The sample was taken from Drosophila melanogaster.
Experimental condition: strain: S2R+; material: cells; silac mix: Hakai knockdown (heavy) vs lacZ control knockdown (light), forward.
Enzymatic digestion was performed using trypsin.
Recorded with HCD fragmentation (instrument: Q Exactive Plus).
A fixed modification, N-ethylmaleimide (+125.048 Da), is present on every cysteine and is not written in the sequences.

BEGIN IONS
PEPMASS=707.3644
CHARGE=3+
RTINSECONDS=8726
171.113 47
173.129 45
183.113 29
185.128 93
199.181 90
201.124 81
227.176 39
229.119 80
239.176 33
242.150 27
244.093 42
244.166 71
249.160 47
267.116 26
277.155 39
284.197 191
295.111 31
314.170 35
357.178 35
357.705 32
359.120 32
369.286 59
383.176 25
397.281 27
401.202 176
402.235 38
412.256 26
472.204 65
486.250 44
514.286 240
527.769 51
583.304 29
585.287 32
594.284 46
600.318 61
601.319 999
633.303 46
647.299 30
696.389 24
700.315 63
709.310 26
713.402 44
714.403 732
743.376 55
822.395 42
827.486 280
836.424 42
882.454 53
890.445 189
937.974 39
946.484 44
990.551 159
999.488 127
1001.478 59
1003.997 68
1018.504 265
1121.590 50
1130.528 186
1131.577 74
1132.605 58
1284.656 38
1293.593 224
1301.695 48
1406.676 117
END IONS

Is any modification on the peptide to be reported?
Yes, record a heavy SILAC label on K7 and a heavy SILAC label on R17.

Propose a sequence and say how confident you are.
{"LDQDLDK(+8.01)YMYLISLSER(+10.01)": "99%"}

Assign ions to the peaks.
601.319: y5; 714.403: y6; 827.486: y7; 514.286: y4; 1293.593: b10; 1130.528: b9; 401.202: y3; 990.551: y8; 999.488: b8; 1406.676: b11; 185.128: y1; 199.181: int(LI-CO); 201.124: a2; 229.119: b2; 1003.997: y16^2; 472.204: b4; 700.315: b6; 882.454: y14^2; 1121.590: y9; 249.160: int(YL-CO); 594.284: int(K(+8.01)YMY); 946.484: y15^2; 244.093: int(DQ); 836.424: b7; 277.155: int(YL); 227.176: int(LI); 937.974: y15-NH3^2; 1284.656: y10; 357.178: b3; 314.170: y2; 585.287: b5; 359.120: int(DQD); 357.705: y6^2; 295.111: int(YM); 647.299: b10^2; 583.304: y5-H2O; 267.116: int(YM-CO); 696.389: y6-H2O

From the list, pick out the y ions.
y1, y2, y3, y4, y5, y6, y7, y8, y9, y10, y14, y15 and y16.

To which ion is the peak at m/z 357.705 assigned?
Ion y6^2 is the peak at m/z 357.705: the last 6 residues (ISLSER), charge 2+.

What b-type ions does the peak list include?
b2, b3, b4, b5, b6, b7, b8, b9, b10 and b11.

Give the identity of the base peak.
Peak m/z 601.319 -> y5: the last 5 residues (SLSER), charge 1+.